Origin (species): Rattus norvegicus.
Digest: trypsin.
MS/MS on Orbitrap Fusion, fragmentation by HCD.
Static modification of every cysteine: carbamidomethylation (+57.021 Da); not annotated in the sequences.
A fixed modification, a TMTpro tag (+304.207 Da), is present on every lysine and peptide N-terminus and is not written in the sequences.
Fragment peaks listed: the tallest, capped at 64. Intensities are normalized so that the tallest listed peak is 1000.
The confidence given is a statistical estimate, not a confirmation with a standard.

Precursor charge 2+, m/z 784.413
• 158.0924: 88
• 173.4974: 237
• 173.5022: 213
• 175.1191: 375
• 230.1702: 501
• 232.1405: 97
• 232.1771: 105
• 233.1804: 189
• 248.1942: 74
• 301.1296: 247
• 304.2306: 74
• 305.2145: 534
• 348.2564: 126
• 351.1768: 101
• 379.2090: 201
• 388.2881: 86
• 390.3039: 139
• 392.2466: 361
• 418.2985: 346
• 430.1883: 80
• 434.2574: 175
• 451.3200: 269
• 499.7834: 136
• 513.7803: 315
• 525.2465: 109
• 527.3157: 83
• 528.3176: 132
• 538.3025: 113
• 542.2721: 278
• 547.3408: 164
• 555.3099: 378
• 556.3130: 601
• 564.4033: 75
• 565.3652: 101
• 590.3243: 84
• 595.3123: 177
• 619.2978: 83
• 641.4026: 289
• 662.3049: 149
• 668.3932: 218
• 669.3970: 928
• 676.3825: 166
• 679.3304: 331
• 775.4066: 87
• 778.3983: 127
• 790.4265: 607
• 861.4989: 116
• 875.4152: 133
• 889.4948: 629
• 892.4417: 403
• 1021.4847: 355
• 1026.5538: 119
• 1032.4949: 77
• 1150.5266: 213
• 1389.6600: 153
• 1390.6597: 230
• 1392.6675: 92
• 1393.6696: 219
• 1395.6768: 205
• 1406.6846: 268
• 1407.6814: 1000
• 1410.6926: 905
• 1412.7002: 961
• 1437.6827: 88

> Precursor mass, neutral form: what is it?
Applying (m/z − 1.00728) × 2 yields 1566.811 Da.

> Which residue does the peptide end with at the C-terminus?
Arginine, i.e. R.

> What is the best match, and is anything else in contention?
LEENVHYFGR (99%)

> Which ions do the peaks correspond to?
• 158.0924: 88 [y(1)-NH3]
• 173.4974: 237 [?]
• 173.5022: 213 [?]
• 175.1191: 375 [y(1)]
• 230.1702: 501 [?]
• 232.1405: 97 [y(2)]
• 232.1771: 105 [?]
• 233.1804: 189 [?]
• 248.1942: 74 [?]
• 301.1296: 247 [?]
• 304.2306: 74 [?]
• 305.2145: 534 [tag ion]
• 348.2564: 126 [?]
• 351.1768: 101 [int. NVH]
• 379.2090: 201 [y(3)]
• 388.2881: 86 [?]
• 390.3039: 139 [a(1)]
• 392.2466: 361 [?]
• 418.2985: 346 [b(1)]
• 430.1883: 80 [?]
• 434.2574: 175 [?]
• 451.3200: 269 [?]
• 499.7834: 136 [?]
• 513.7803: 315 [b(6)^2]
• 525.2465: 109 [y(4)-NH3]
• 527.3157: 83 [?]
• 528.3176: 132 [?]
• 538.3025: 113 [?]
• 542.2721: 278 [y(4)]
• 547.3408: 164 [b(2)]
• 555.3099: 378 [?]
• 556.3130: 601 [?]
• 564.4033: 75 [?]
• 565.3652: 101 [?]
• 590.3243: 84 [?]
• 595.3123: 177 [b(7)^2]
• 619.2978: 83 [?]
• 641.4026: 289 [?]
• 662.3049: 149 [y(5)-NH3]
• 668.3932: 218 [?]
• 669.3970: 928 [?]
• 676.3825: 166 [b(3)]
• 679.3304: 331 [y(5)]
• 775.4066: 87 [p-H2O^2]
• 778.3983: 127 [y(6)]
• 790.4265: 607 [b(4)]
• 861.4989: 116 [a(5)]
• 875.4152: 133 [y(7)-NH3]
• 889.4948: 629 [b(5)]
• 892.4417: 403 [y(7)]
• 1021.4847: 355 [y(8)]
• 1026.5538: 119 [b(6)]
• 1032.4949: 77 [?]
• 1150.5266: 213 [y(9)]
• 1389.6600: 153 [?]
• 1390.6597: 230 [?]
• 1392.6675: 92 [?]
• 1393.6696: 219 [?]
• 1395.6768: 205 [?]
• 1406.6846: 268 [?]
• 1407.6814: 1000 [?]
• 1410.6926: 905 [?]
• 1412.7002: 961 [?]
• 1437.6827: 88 [?]

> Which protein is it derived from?
Complex I assembly factor ACAD9, mitochondrial (Acad9, B1WC61), residues 505 to 514 (other genes whose proteins hold it: 1).

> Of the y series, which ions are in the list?
y1, y2, y3, y4, y5, y6, y7, y8 and y9.

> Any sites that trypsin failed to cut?
Zero missed sites.